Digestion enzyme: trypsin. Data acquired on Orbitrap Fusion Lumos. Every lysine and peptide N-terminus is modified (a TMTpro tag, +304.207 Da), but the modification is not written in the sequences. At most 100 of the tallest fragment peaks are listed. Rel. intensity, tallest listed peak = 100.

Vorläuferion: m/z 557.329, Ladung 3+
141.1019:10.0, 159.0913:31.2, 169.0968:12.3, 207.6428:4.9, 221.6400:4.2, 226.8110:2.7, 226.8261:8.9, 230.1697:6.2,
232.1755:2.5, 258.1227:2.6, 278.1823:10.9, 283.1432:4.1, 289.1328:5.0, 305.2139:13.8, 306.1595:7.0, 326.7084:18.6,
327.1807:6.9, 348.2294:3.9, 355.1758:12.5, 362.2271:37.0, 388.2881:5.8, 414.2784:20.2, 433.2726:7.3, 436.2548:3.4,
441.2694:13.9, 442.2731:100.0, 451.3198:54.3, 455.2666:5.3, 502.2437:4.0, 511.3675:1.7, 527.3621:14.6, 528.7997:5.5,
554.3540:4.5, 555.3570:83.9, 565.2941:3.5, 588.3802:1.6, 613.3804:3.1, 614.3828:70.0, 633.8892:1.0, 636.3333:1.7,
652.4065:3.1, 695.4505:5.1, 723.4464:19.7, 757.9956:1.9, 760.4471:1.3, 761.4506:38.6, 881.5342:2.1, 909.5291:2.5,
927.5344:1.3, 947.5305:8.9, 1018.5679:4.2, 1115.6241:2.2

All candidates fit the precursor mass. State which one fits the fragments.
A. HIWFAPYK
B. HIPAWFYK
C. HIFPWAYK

B
Count the b and y ions that match: 8 for A, 17 for B and 9 for C.

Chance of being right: 0.99
Marked peaks: 451.3198: y1; 614.3828: y2; 761.4506: y3; 947.5305: y4; 1018.5679: y5; 1115.6241: y6; 442.2731: b1; 221.6400: b1²⁺; 555.3570: b2; 278.1823: b2²⁺; 652.4065: b3; 326.7084: b3²⁺; 723.4464: b4; 362.2271: b4²⁺; 909.5291: b5; 455.2666: b5²⁺; 528.7997: b6²⁺; 414.2784: a1; 527.3621: a2; 695.4505: a4; 881.5342: a5; 141.1019: int PA-CO; 169.0968: int PA; 258.1227: int AW; 355.1758: int PAW; 502.2437: int PAWF; 159.0913: Imm-W; 305.2139: intact tag